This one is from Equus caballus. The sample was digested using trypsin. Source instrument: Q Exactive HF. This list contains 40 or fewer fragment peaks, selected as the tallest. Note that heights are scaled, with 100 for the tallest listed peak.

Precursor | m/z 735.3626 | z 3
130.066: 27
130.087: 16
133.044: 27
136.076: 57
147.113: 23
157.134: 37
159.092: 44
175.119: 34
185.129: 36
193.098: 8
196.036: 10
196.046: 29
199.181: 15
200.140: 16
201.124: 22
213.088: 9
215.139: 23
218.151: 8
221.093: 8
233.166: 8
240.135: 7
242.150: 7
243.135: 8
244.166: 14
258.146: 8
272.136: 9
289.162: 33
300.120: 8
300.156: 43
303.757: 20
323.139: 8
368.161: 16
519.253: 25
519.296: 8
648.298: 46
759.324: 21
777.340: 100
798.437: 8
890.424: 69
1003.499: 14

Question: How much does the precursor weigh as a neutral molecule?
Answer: 2203.066 Da, where the mass equals 3 times (m/z − 1.00728).

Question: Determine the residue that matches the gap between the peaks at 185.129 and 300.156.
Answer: Delta = 115.027; match: aspartate (D) (residue mass 115.027).

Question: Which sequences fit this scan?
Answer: {"LADLKEQWGC(cam)LIEETENR": 0.99}

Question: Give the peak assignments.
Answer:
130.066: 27 unassigned
130.087: 16 unassigned
133.044: 27 C(cam) immonium
136.076: 57 unassigned
147.113: 23 unassigned
157.134: 37 a2
159.092: 44 W immonium
175.119: 34 y1
185.129: 36 b2
193.098: 8 unassigned
196.036: 10 unassigned
196.046: 29 unassigned
199.181: 15 unassigned
200.140: 16 unassigned
201.124: 22 unassigned
213.088: 9 unassigned
215.139: 23 int IE-CO
218.151: 8 unassigned
221.093: 8 unassigned
233.166: 8 unassigned
240.135: 7 int KE-H2O
242.150: 7 unassigned
243.135: 8 int IE
244.166: 14 unassigned
258.146: 8 int KE
272.136: 9 y2-NH3
289.162: 33 y2
300.120: 8 unassigned
300.156: 43 b3
303.757: 20 unassigned
323.139: 8 unassigned
368.161: 16 unassigned
519.253: 25 y4
519.296: 8 unassigned
648.298: 46 y5
759.324: 21 y6-H2O
777.340: 100 y6
798.437: 8 b7
890.424: 69 y7
1003.499: 14 y8

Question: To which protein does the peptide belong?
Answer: Spectrin beta chain (SPTBN1, F6UM00), residues 1554 to 1571.